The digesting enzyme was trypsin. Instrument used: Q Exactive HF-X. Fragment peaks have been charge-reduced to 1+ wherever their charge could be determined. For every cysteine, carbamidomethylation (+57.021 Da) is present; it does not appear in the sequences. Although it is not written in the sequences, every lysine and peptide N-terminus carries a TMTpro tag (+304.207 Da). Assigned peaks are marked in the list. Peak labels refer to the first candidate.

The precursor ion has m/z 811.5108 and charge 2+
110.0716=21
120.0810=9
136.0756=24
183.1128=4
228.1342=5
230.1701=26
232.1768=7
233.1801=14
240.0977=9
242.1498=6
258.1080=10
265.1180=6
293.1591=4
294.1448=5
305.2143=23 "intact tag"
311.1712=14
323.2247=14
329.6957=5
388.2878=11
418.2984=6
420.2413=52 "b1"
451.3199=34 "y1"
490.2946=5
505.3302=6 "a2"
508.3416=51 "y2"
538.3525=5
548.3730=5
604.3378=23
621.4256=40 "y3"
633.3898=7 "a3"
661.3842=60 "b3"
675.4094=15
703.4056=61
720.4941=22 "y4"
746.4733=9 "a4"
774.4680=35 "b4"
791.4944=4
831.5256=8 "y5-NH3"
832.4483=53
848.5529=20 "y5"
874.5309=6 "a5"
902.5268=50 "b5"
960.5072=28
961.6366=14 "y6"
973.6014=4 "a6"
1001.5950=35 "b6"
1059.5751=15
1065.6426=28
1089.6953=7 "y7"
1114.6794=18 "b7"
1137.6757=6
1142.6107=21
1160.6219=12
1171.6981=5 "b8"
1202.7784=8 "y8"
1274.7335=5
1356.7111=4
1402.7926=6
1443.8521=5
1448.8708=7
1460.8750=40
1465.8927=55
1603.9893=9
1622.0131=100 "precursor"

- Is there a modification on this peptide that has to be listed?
  No, nothing to report.

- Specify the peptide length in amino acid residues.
  9 residues.

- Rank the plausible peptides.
  DIQIQVLGK
Probability correct: 99%

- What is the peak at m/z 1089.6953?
  m/z 1089.6953 is assigned as y7, that is, the last 7 residues (QIQVLGK), charge 1+.

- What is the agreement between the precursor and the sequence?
  Error in ppm: +0.7 (calculated m/z 811.5103).